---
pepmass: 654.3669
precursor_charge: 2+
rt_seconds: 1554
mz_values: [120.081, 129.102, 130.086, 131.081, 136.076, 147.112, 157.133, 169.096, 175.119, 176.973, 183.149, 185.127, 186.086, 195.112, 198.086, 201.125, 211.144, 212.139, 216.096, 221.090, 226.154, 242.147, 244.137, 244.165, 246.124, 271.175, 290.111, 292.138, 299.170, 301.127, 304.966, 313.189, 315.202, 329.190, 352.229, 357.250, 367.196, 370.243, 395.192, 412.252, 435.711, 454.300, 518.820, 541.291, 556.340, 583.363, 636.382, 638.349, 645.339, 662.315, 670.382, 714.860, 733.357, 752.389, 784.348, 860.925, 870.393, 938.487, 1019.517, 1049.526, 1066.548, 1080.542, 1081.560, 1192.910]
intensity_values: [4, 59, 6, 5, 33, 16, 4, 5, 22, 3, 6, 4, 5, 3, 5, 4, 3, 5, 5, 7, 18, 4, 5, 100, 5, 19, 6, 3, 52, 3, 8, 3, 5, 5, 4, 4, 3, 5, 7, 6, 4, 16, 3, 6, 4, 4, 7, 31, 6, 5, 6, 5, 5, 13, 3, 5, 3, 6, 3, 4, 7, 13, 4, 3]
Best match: KLQSVNPPEAPK (prob. 0.99)
Calculated mass: 1306.7245 Da
Precursor error: -4.0 ppm
Backbone bonds with an ion: 8 of 11
Peak assignments: y1 147.112 | y2 244.165 | y3 315.202 | y5 541.291 | y6 638.349 | y7 752.389 | y9 938.487 | y10 1066.548 | b3 370.243 | b5 556.340 | b6 670.382 | y1-H2O 129.102 | y1-NH3 130.086 | y2-H2O 226.154 | y10-NH3 1049.526 | b3-H2O 352.229 | internal PPEA 395.192

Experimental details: Source organism: Mus musculus. Proteomic profiling of mouse male germ cells isolated at nine sub-stages of spermatogenesis, from spermatogonia through meiosis to round spermatids. Each sample's peptides were split into five high-pH fractions and each fraction was analysed three times. Conditions of this sample: material: male germ cells; fraction: fraction 3. Enzyme used for proteolysis: trypsin. Peptides were fragmented with HCD and the spectra were recorded on Q Exactive HF.